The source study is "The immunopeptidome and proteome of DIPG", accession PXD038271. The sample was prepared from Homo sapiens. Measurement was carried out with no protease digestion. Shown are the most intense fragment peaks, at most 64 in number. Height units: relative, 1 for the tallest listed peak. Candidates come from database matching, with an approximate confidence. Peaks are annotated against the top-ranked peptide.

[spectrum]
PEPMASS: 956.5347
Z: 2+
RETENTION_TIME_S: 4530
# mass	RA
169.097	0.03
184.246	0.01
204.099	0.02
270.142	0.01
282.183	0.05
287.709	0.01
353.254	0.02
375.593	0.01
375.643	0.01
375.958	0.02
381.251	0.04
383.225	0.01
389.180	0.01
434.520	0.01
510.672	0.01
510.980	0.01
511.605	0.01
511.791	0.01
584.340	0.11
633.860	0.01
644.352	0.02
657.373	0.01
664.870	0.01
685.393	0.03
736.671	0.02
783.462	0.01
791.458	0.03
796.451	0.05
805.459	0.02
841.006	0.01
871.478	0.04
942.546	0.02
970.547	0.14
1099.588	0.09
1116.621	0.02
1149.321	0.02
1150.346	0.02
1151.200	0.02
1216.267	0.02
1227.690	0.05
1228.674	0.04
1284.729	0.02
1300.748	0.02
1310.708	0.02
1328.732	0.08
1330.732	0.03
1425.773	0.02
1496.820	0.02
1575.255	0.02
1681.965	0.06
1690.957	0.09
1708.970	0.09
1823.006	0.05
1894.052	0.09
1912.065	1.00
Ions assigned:
1912.065 p
970.547 b_8
584.340 y_6
1708.970 b_15
1099.588 b_9
1690.957 b_15-H2O
1328.732 b_11
1823.006 b_16
282.183 PAL internal
796.451 y_8-NH3
1227.690 b_10
381.251 PALV internal
871.478 b_7
685.393 y_7
1310.708 b_11-H2O
942.546 a_8
805.459 b_14^2+
1496.820 b_13
204.099 y_2
644.352 b_5
1425.773 b_12
664.870 b_11^2+
389.180 b_3
Candidates:
1. [+42.0106]-AQFVRNLVEKTPALVNA (99%)
Formula: C86H142N24O25; Calculated monoisotopic mass: 1911.0578 Da; Intensity explained: 76%; Cleavages seen: 12 of 16; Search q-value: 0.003; Protein match: ATP synthase F(0) complex subunit g, mitochondrial (ATP5MG, O75964); Protein positions: 2-18; Precursor neutral mass: 1911.055 Da